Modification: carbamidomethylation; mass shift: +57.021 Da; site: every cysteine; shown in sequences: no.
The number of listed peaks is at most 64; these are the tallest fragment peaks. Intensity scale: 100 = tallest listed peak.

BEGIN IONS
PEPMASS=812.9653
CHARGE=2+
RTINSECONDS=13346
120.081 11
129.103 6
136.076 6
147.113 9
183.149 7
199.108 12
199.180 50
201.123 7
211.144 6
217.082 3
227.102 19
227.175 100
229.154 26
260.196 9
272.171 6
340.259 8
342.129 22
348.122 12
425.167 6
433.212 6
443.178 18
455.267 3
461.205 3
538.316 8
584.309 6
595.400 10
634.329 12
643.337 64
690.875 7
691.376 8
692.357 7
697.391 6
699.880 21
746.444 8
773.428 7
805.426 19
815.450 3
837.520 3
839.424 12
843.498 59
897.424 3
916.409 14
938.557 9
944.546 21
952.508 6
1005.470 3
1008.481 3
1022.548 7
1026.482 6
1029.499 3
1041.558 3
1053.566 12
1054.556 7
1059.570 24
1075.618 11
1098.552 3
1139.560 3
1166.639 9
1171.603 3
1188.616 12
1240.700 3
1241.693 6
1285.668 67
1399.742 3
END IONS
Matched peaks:
- 147.113: y1
- 260.196: y2
- 746.444: y6
- 843.498: y7
- 944.546: y8
- 1059.570: y9
- 1188.616: y10
- 1285.668: y11
- 643.337: y11²⁺
- 699.880: y12²⁺
- 227.175: b2
- 340.259: b3
- 129.103: y1-H2O
- 1041.558: y9-H2O
- 634.329: y11-H2O²⁺
- 690.875: y12-H2O²⁺
- 199.180: a2
- 183.149: int. LP-CO
- 199.108: int. TP
- 211.144: int. LP
- 217.082: int. DT
- 227.102: int. PE
- 342.129: int. PED
- 443.178: int. PEDT
- 455.267: int. PPFL
- 584.309: int. PPFLE
- 697.391: int. PPFLEL
- 120.081: immonium F
- 691.376: y12-H2O²⁺+i
Proposed peptide: ILLPEDTPPFLELK
ID confidence: 0.99
PTMs: none
Formula: C78H125N15O22
Monoisotopic mass: 1623.9124 Da
Bond coverage: 9 of 13
Protein: DNA mismatch repair protein Msh6 (MSH6, P52701)
Protein positions: 1079-1092
Protein's organism: Homo sapiens
Neutral mass: 1623.916 Da
Stretches of unproven order: P9-E12

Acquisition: The sample was obtained from Homo sapiens. For these spectra the fragmentation method was HCD.